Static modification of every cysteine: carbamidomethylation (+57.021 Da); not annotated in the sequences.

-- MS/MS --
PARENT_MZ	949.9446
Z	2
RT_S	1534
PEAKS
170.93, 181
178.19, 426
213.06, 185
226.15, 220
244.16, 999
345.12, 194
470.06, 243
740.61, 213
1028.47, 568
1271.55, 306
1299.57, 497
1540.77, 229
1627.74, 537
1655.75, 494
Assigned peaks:
* 226.15 = y2-H2O
* 244.16 = y2
* 345.12 = internal SPC
* 1028.47 = b10
* 1299.57 = b13
* 1627.74 = a16
* 1655.75 = b16
ID: STSGPRPGCQPSSPCVPK (uncertain)

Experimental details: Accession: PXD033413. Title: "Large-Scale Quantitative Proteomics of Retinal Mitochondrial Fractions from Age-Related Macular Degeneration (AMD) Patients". organism=Homo sapiens. Experimental condition: material: retinal pigment epithelium, organelle-enriched fraction; clinical group: no AMD (Minnesota Grading System stage 1). Digestion protease: trypsin. Source instrument: Orbitrap Fusion Lumos.